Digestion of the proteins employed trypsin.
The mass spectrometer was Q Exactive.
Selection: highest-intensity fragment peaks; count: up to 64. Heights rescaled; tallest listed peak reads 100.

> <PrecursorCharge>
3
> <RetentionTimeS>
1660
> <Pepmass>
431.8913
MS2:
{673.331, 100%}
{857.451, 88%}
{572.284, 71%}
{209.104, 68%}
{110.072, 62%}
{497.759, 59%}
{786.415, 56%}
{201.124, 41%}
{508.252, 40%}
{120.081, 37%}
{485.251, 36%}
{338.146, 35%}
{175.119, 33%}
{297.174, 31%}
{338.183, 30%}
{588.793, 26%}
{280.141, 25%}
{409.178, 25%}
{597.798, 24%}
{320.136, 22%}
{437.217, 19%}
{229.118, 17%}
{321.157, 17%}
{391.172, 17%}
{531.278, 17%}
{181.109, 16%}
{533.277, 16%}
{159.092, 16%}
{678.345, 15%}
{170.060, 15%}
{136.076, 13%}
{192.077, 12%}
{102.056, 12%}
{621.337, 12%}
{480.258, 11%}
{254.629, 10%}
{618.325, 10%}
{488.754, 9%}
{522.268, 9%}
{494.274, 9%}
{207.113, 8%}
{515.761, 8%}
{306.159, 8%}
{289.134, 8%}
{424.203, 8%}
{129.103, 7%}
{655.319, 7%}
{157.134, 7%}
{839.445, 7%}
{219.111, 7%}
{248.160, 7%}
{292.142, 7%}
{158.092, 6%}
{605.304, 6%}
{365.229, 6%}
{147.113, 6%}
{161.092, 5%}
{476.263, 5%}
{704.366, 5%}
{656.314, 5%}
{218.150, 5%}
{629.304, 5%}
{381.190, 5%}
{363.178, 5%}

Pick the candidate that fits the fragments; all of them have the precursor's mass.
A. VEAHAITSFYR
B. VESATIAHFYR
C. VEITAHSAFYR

VEAHAITSFYR, option A. b and y ions that find a matching peak: 16 for A, 6 for B and 6 for C.

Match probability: 99%
Explained peaks: y5 673.331 | y7 857.451 | y4 572.284 | int(AH) 209.104 | imm H 110.072 | y8++ 497.759 | y6 786.415 | a2 201.124 | b5 508.252 | imm F 120.081 | y3 485.251 | int(EAH) 338.146 | y1 175.119 | y2 338.183 | y10-H2O++ 588.793 | int(AHA) 280.141 | int(EAHA) 409.178 | y10++ 597.798 | int(EAH-H2O) 320.136 | b4 437.217 | b2 229.118 | y2-NH3 321.157 | int(AH-CO) 181.109 | y9++ 533.277 | imm Y 136.076 | imm E 102.056 | b6 621.337 | a5 480.258 | b5++ 254.629 | y8-H2O++ 488.754 | y5-H2O 655.319 | y7-H2O 839.445 | b4++ 219.111 | y1-NH3 158.092 | b7-H2O 704.366 | y5-H2O isotope 656.314